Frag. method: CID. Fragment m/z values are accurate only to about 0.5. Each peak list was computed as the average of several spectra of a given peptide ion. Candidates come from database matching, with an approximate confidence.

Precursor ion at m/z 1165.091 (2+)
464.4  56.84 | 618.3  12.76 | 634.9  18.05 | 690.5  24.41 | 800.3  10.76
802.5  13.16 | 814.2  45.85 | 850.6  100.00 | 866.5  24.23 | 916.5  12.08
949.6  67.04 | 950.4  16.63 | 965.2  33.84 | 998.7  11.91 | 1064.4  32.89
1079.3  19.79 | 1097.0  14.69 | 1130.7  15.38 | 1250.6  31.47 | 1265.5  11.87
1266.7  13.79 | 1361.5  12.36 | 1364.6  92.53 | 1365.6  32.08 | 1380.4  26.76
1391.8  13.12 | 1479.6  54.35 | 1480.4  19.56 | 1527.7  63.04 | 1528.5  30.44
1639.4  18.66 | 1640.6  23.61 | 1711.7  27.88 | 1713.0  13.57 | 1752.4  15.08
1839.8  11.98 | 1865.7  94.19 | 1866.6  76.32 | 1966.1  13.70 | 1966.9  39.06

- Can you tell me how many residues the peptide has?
  The peptide is 20 residues long.

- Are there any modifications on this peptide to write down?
  Yes, this peptide has carbamidomethylation on C14.

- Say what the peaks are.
  464.4: y4, 690.5: y6, 850.6: y7, 949.6: y8, 1064.4: y9, 1250.6: y11, 1364.6: y12, 1527.7: y13, 1640.6: y14, 1711.7: y15, 618.3: b5, 802.5: b7, 965.2: b8, 1079.3: b9, 1265.5: b11, 1380.4: b12, 1479.6: b13, 1639.4: b14, 1865.7: b16, 1966.9: b17, 950.4: y8 isotope, 1365.6: y12 isotope, 1480.4: b13 isotope, 1528.5: y13 isotope, 1866.6: b16 isotope

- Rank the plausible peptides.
  FEELVALYNVSDVC(cam)LITSTR [firm]

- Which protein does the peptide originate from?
  Alpha,alpha-trehalose-phosphate synthase [UDP-forming] (tps1, P40387), residues 373 to 392.